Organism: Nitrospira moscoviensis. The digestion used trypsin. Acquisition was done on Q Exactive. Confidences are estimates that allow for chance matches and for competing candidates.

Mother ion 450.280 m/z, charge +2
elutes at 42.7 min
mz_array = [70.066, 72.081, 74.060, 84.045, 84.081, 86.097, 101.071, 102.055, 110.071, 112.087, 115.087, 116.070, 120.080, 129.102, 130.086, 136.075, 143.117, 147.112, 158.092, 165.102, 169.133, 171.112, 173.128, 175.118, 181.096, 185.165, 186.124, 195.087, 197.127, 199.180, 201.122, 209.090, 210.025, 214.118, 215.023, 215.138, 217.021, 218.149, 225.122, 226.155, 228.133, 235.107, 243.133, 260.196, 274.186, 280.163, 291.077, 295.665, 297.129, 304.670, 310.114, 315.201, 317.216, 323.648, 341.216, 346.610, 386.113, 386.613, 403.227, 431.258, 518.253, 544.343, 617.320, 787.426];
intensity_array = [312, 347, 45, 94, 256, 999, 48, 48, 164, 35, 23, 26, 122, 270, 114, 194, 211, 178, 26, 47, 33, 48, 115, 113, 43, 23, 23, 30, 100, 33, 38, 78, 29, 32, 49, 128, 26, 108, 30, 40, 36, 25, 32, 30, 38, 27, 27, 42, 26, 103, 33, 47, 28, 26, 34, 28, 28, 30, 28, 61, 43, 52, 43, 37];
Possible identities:
* ELLINVAK	80%
* ELLLNVAK	20%
The I/L forms fit the peaks equally well.
Matched peaks for the leading candidate: y1 = 147.11, y2 = 218.15, y3 = 317.22, y4 = 431.26, y5 = 544.34, b2 = 243.13, y1-H2O = 129.10, y1-NH3 = 130.09, y2-NH3 = 201.12, b2-H2O = 225.12, a1 = 102.06, a2 = 215.14, int. LIN = 341.22, imm(V) = 72.08, imm(E-H2O) = 84.05, imm(K-NH3) = 84.08, imm(L/I) = 86.10
Looks chimeric with: LGLVDEVR, charge 2, m/z 450.76; its peaks: b2 = 171.11, y1 = 175.12, y2 = 274.19, y3 = 403.23, y4 = 518.25, y5 = 617.32, y7 = 787.43